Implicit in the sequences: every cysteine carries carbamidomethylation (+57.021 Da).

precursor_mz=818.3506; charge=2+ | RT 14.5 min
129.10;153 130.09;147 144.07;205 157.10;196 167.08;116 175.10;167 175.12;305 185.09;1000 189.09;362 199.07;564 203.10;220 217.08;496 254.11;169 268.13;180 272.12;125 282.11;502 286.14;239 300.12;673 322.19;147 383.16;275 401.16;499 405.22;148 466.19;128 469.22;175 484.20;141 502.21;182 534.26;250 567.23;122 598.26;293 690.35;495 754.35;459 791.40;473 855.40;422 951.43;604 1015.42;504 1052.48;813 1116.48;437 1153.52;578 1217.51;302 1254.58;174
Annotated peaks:
m/z 175.12: y1 +R
m/z 322.19: y2 +F
m/z 469.22: y3 +M[Oxidation]
m/z 598.26: y4 +E
m/z 754.35: y6 +GV
m/z 855.40: y7 +T
m/z 1015.42: y8 +C
m/z 1116.48: y9 +T
m/z 217.08: b2 +DT
m/z 405.22: y3-CH4SO
m/z 534.26: y4-CH4SO
m/z 690.35: y6-CH4SO
m/z 791.40: y7-CH4SO
m/z 951.43: y8-CH4SO
m/z 1052.48: y9-CH4SO
m/z 1153.52: y10-CH4SO
m/z 1254.58: y11-CH4SO
m/z 199.07: b2-H2O
m/z 300.12: b3-H2O
m/z 401.16: b4-H2O
m/z 502.21: b5-H2O
m/z 189.09: a2
m/z 129.10: int(GV-CO)
m/z 157.10: int(GV)
m/z 185.09: int(TT-H2O)
m/z 203.10: int(TT)
m/z 268.13: int(GVE-H2O)
m/z 286.14: int(GVE)
Candidate: DTTTTTCTGVEM[Oxidation]FR
Est. probability: 0.99
Mods: oxidation on M12
Monoisotopic mass: 1634.6916 Da
Error: -3.0 ppm
Explained intensity: 82%
Backbone bonds with an ion: 9 of 13
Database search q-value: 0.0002
Neutral mass: 1634.687 Da
Order not fixed by the main ion series: D1-T2, G9-V10

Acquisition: Protease for the digest: trypsin. Instrument: Q Exactive HF; fragmentation: HCD.